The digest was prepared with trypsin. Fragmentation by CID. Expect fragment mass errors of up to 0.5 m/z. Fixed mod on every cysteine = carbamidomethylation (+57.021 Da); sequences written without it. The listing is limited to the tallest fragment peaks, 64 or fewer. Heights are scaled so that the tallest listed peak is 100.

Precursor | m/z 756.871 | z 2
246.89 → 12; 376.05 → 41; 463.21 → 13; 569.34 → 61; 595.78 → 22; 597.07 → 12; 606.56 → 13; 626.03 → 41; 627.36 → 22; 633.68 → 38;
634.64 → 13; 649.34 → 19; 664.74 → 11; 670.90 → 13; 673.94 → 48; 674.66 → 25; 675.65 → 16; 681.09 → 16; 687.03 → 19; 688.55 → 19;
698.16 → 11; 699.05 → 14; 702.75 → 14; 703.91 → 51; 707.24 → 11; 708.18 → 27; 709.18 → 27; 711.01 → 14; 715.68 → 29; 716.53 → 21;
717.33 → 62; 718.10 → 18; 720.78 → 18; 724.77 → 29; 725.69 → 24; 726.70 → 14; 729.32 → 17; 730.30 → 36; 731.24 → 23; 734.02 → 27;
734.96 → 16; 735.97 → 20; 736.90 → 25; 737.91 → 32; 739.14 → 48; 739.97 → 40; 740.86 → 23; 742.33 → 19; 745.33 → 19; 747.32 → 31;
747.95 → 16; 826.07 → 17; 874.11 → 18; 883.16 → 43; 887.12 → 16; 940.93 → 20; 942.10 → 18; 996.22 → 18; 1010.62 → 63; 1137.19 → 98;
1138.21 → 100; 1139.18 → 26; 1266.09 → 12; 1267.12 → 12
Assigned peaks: y(5) 463.21, y(6) 626.03, y(7) 739.14, y(8) 826.07, y(11) 1137.19, y(11)^2 569.34, y(12)^2 633.68, y(13)^2 707.24, b(2) 246.89, b(6) 687.03, b(8) 887.12, y(4) or b(3) 376.05, precursor-H2O^2 747.95
Potential peptides:
1. VFEPVDSIYSSGGR, 99%
Elemental formula: C67H101N17O23 | Calculated monoisotopic mass: 1511.7256 Da | Intensity explained: 25% | Precursor neutral mass: 1511.727 Da | Residues whose order the peaks leave open: P4-D6, S10-R14